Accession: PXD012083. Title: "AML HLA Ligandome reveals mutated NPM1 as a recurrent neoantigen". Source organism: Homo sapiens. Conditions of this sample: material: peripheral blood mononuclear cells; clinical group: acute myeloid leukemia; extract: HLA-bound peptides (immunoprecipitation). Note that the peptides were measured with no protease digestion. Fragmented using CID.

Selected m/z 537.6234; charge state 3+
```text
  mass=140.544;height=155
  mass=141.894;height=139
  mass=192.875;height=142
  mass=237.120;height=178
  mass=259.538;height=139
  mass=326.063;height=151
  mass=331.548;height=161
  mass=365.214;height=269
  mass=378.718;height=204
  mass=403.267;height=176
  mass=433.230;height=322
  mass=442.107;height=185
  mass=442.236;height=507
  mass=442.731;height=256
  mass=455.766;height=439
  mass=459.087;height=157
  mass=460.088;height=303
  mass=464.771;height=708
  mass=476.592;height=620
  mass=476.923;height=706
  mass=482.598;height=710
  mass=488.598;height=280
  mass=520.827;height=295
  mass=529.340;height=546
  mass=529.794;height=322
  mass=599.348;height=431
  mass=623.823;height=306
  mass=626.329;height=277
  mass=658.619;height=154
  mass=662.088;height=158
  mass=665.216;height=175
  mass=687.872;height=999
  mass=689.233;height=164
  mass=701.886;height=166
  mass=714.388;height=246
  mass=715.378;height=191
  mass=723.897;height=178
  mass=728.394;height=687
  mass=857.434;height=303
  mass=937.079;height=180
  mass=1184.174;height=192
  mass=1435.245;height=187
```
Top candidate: RVITEEEKNFKAF
Estimated probability: 99%
Lower-ranked matches: n/a
Formula: C73H115N19O22; Calculated mass: 1609.8464 Da; Error: +1.2 ppm; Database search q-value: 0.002; Taxon: Homo sapiens; Neutral mass: 1609.848 Da; Residues the ladder does not order: R1-E5, N9-F10, A12-F13
Peak assignments: 237.12: y2, 365.21: y3, 433.23: y7-H2O²⁺, 442.24: y7²⁺, 599.35: b5, 623.82: b10²⁺, 626.33: y5, 687.87: b11²⁺, 714.39: b12-H2O²⁺, 728.39: b6, 857.43: b7